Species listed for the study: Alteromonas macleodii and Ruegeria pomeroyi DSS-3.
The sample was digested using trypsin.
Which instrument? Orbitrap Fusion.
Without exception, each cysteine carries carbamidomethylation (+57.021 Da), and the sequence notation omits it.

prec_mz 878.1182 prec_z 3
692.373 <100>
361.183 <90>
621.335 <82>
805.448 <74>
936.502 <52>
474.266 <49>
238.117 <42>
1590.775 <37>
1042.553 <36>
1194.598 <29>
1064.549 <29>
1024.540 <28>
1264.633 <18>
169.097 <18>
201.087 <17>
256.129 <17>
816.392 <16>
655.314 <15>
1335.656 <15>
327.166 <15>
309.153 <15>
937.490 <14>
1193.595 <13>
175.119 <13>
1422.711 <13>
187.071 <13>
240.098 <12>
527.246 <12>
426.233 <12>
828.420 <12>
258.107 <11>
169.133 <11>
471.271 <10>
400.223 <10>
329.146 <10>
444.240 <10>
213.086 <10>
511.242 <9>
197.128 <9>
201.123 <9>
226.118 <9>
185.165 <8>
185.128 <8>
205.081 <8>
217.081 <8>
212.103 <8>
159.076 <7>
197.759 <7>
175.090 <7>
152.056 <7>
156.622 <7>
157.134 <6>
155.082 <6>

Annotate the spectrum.
int. LA-CO 157.134
int. AS 159.076
int. PA 169.097
int. LA 185.128
y(2)-H2O 187.071
int. AE 201.087
b(2) 201.123
y(2) 205.081
int. PAS-H2O 238.117
int. EQ-H2O 240.098
int. PAS 256.129
int. EQ 258.107
int. PASA 327.166
int. AEQ 329.146
y(3) 361.183
b(5)-H2O 426.233
b(5) 444.240
y(4) 474.266
int. PASAAE 527.246
y(5) 621.335
y(6) 692.373
y(7) 805.448
b(9) 828.420
y(8) 936.502
b(11)-H2O 1024.540
b(11) 1042.553
y(9) 1064.549
y(10) 1193.595
y(11) 1264.633
y(12) 1335.656
y(13) 1422.711
y(15) 1590.775

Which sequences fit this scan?
LSTAAAQGQLTPASAAEQMLAFLREG (99%)